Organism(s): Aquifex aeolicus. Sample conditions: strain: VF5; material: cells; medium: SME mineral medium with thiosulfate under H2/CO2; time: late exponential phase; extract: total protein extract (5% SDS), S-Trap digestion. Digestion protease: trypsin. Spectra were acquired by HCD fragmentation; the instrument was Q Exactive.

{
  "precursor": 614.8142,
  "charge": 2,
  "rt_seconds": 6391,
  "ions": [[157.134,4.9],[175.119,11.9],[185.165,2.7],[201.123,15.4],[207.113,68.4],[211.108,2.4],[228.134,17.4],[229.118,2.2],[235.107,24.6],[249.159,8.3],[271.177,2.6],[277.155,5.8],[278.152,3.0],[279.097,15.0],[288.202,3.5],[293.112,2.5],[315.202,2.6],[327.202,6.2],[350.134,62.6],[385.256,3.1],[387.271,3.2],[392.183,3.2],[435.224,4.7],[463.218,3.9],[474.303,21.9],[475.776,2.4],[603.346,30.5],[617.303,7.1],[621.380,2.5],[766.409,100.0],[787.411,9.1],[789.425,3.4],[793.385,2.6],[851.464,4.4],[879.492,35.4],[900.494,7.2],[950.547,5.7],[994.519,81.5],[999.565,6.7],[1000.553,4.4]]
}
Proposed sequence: AYDIYESVIR
Posterior probability: 99%
Modifications: none; Calculated monoisotopic mass: 1227.6136 Da; Mass error: +0.2 ppm; Share of listed intensity explained: 84%; Bond coverage: 8 of 9; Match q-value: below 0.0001; Protein: Ribonuclease R (rnr, O67834); Residues: 347-356
What each peak is:
m/z 766.409: y6
m/z 994.519: y8
m/z 207.113: a2
m/z 350.134: b3
m/z 879.492: y7
m/z 603.346: y5
m/z 235.107: b2
m/z 474.303: y4
m/z 201.123: DI-CO internal
m/z 279.097: YD internal
m/z 175.119: y1
m/z 249.159: IY-CO internal
m/z 277.155: IY internal
m/z 435.224: a4
m/z 463.218: b4
m/z 288.202: y2
m/z 392.183: YDI internal
m/z 387.271: y3
m/z 271.177: y2-NH3
m/z 293.112: YE internal
m/z 229.118: DI internal